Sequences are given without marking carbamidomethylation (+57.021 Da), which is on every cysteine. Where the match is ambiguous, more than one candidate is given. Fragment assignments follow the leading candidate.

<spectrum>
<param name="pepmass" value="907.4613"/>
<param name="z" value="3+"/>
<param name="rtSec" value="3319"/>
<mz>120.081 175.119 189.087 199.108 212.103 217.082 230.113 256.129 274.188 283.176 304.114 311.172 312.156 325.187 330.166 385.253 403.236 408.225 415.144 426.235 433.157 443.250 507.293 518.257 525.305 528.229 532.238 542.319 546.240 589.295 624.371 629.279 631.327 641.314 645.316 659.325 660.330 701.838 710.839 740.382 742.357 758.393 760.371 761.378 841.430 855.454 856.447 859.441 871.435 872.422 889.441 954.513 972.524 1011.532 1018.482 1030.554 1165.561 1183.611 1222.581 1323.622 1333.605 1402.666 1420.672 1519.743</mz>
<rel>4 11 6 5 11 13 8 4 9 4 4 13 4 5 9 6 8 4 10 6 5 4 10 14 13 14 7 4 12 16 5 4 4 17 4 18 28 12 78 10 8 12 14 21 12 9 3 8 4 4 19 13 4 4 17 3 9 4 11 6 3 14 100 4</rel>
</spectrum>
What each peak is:
175.12,y1 +R
274.19,y2 +V
518.26,y4 +DE
589.30,y5 +A
660.33,y6 +A
761.38,y7 +T
889.44,y8 +Q
1018.48,y9 +E
1222.58,y11 +GF
1323.62,y12 +T
1420.67,y13 +P
710.84,y13 2+
1519.74,y14 +V
760.37,y14 2+
217.08,b2 +SE
304.11,b3 +S
433.16,b4 +E
546.24,b5 +L
659.33,b6 +L
758.39,b7 +V
859.44,b8 +T
972.52,b9 +I
871.44,y8-H2O
1402.67,y13-H2O
701.84,y13-H2O 2+
415.14,b4-H2O
528.23,b5-H2O
641.31,b6-H2O
740.38,b7-H2O
841.43,b8-H2O
954.51,b9-H2O
1011.53,b10-H2O
1183.61,b12-H2O
189.09,a2
631.33,a6
199.11,int(PT)
212.10,int(QT-H2O)
230.11,int(QT)
256.13,int(PTG)
312.16,int(SEL-H2O)
330.17,int(SEL)
443.25,int(SELL)
532.24,int(PTGFE)
120.08,Imm-F
Putative peptide: SESELLVTIGATVPTGFEQTAADEVR - firm
PTMs: none; Elemental formula: C117H190N30O44; Monoisotopic mass: 2719.3552 Da; Error: +2.5 ppm; Backbone bonds with an ion: 20 of 25; Organism: Homo sapiens; Observed mass: 2719.362 Da; Residues the ladder does not order: S1-E2, G10-T12, G16-F17, D23-E24

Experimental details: The sample was taken from Homo sapiens. These are HCD spectra.